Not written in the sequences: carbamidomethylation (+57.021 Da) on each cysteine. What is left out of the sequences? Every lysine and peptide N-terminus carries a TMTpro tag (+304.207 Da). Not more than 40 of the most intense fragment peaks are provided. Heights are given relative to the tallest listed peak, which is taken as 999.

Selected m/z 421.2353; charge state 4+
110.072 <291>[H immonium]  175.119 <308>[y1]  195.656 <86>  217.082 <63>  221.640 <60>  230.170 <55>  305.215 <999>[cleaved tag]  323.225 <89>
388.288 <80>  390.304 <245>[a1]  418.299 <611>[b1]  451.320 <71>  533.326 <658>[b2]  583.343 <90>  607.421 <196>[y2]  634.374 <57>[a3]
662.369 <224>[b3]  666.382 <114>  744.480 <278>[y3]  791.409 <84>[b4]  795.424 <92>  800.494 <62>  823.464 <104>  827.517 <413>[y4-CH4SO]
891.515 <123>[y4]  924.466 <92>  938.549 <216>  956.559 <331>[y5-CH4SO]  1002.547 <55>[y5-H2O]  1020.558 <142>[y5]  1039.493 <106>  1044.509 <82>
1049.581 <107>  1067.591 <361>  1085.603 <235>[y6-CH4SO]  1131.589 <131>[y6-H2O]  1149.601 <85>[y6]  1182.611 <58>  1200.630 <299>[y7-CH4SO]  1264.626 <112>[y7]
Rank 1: LDEEM(ox)HKR, probability 99%
Mods: oxidation on M5; Molecular formula: C59[13C]14H122N16[15N]4O22S; Monoisotopic mass: 1680.9114 Da; Source protein: Peripherin (PRPH, A0A9F2QWE8); Taxon: Python bivittatus; Stretches of unproven order: none

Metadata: The sample material stems from Python bivittatus. Digestion protease: trypsin. Source instrument: Q Exactive HF-X. Processing: isotope clusters collapsed and converted to charge 1; other peaks left as measured.